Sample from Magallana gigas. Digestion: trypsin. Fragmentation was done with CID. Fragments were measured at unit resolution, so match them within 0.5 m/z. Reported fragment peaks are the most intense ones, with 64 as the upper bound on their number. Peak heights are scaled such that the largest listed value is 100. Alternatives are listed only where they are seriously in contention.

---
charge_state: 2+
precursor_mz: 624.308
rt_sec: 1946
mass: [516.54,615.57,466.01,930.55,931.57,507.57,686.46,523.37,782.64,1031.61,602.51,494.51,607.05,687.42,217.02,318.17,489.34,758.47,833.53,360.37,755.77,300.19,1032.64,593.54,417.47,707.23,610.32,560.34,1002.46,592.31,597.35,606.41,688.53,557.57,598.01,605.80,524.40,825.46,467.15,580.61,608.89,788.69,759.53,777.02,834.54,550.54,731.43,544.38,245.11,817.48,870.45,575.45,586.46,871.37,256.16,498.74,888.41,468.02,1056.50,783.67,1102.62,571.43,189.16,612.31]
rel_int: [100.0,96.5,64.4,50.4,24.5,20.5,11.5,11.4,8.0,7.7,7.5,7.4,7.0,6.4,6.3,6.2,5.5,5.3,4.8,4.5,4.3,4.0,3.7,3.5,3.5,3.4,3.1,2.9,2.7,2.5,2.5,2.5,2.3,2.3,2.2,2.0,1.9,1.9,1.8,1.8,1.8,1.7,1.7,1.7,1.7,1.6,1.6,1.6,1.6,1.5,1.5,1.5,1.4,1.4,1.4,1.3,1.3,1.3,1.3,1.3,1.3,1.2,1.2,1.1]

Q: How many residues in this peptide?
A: Residue count: 10.

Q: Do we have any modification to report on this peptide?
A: None.

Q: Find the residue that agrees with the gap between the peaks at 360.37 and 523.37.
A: Observed difference: 163.00. Matching residue: tyrosine (Y). Residue mass: 163.06.

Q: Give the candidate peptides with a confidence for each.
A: SETPFYYGKR, probability 99%

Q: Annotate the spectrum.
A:
217.02: b2+
300.19: b3-H2O+
318.17: b3+
360.37: y3+
417.47: y6++
466.01: y7++
507.57: y8-H2O++
516.54: y8++
523.37: y4+
524.40: y4+ M+1
615.57: p-H2O++
686.46: y5+
687.42: y5+ M+1
833.53: y6+
834.54: y6+ M+1
930.55: y7+
931.57: y7+ M+1
1031.61: y8+
1032.64: y8+ M+1

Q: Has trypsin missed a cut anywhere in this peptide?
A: 1 missed, following K9.